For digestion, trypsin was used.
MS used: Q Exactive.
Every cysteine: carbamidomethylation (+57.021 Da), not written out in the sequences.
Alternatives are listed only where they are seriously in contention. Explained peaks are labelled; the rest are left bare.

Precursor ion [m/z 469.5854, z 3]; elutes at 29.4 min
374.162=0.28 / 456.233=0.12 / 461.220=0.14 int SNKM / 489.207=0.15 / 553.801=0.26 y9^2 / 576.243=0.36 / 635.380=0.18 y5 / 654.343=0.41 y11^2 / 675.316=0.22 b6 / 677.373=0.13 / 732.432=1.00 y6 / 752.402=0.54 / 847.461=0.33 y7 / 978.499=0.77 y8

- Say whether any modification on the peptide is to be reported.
  Modifications to report: none.

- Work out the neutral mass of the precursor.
  1405.734 Da, i.e. (m/z − 1.00728) × 3.

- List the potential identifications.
  - VSNKMDPFELVK (99%)

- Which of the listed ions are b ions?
  b6.

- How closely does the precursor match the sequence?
  Calculation gives m/z 469.5831, hence an error of +4.9 ppm.

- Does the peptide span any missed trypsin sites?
  1, namely after K4.

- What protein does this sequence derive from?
  Phospho-2-dehydro-3-deoxyheptonate aldolase 1, chloroplastic (DHS1, P29976), residues 361 to 372.